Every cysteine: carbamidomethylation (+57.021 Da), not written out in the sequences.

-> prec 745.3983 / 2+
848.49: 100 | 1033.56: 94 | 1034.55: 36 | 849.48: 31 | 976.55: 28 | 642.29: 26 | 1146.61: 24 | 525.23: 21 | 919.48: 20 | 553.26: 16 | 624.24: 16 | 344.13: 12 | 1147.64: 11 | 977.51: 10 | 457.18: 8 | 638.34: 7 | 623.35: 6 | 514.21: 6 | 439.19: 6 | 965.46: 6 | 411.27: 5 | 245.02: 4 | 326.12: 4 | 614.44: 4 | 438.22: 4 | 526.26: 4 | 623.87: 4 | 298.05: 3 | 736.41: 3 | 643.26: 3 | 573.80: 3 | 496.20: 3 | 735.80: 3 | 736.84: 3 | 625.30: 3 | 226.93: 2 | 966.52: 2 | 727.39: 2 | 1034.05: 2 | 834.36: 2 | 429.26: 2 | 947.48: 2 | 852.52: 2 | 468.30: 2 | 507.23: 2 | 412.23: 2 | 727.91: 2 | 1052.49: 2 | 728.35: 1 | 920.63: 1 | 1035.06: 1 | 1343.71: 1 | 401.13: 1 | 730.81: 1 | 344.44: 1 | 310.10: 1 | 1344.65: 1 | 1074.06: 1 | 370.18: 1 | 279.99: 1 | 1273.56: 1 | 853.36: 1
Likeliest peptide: EDVLGGAPIISGYAK
ID confidence: high, 99%
Modified residues: none | Formula: C67H108N16O22 | Calculated monoisotopic mass: 1488.7824 Da | Precursor mass error: -0.2 ppm | Intensity explained: 85% | Bonds covered: 9 of 14 | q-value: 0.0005
Ions assigned: 226.93 -> b2-H2O | 245.02 -> b2 | 326.12 -> b3-H2O | 344.13 -> b3 | 429.26 -> a4 | 438.22 -> y4 | 439.19 -> b4-H2O | 457.18 -> b4 | 496.20 -> b5-H2O | 514.21 -> b5 | 525.23 -> y5 | 526.26 -> y5+i | 553.26 -> b6-H2O | 573.80 -> y12(2+) | 623.35 -> y13(2+) | 624.24 -> b7-H2O | 638.34 -> y6 | 642.29 -> b7 | 643.26 -> b7+i | 736.41 -> precursor-H2O(2+) | 834.36 -> b9-H2O | 848.49 -> y8 | 849.48 -> y8+i | 852.52 -> b9 | 853.36 -> b9+i | 919.48 -> y9 | 920.63 -> y9+i | 947.48 -> b10-H2O | 965.46 -> b10 | 966.52 -> b10+i | 976.55 -> y10 | 977.51 -> y10+i | 1033.56 -> y11 | 1052.49 -> b11 | 1146.61 -> y12 | 1147.64 -> y12+i

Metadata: The sample under study is from Acidithiobacillus caldus. Experimental condition: material: planktonic cells. Digestion: trypsin. Tandem mass spectra were obtained on LTQ Orbitrap Elite. Fragment tolerance: 0.5 m/z.